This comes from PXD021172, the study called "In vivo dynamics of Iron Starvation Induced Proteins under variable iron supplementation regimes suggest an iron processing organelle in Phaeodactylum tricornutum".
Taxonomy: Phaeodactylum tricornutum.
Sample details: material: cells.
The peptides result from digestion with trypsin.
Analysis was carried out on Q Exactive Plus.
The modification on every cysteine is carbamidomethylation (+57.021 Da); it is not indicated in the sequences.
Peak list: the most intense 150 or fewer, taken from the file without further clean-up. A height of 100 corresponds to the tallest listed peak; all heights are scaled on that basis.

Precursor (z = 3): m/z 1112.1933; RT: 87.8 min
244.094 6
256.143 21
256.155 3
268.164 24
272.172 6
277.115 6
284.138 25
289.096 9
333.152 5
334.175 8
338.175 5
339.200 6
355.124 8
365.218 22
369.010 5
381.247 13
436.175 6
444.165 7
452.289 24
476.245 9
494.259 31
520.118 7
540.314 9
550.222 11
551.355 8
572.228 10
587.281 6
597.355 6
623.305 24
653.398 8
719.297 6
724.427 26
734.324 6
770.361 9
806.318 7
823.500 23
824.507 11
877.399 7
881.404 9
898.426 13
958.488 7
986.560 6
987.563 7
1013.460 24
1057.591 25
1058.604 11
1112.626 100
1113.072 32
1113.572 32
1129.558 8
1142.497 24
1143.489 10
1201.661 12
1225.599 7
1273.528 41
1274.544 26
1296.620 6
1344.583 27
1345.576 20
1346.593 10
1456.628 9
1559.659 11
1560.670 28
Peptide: SGKPAVIAVYAPWCQFSQAMEDQFEEFAK
Est. probability: 99%
Runners-up: nothing close
Modified residues: only the fixed ones
Error: +3.2 ppm
Intensity explained: 55%
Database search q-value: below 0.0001
Source protein: Thioredoxin domain-containing protein (PTTT1_LOCUS42980, A0A8J9TVJ6)
Measured neutral mass: 3333.558 Da
Order taken from the database: S1-V6, P12-F16, S17-Q18, F27-K29
Peak annotations:
y3 365.218
y4 494.259
y5 623.305
y6 770.361
y7 898.426
y8 1013.460
y9 1142.497
y10 1273.528
y11 1344.583
y13 1559.659
b6 540.314
b7 653.398
b8 724.427
b9 823.500
b10 986.560
b11 1057.591
y4-H2O 476.245
y7-NH3 881.404
internal DQ 244.094
internal PW-CO 256.143
internal PAV 268.164
internal FE 277.115
internal PW 284.138
internal CQ 289.096
internal AVY 334.175
internal PAVI 381.247
internal PAVIAV 551.355
internal PWCQ 572.228
internal PWCQF 719.297
b9 iso1 824.507
b10 iso1 987.563
y11 iso1 1345.576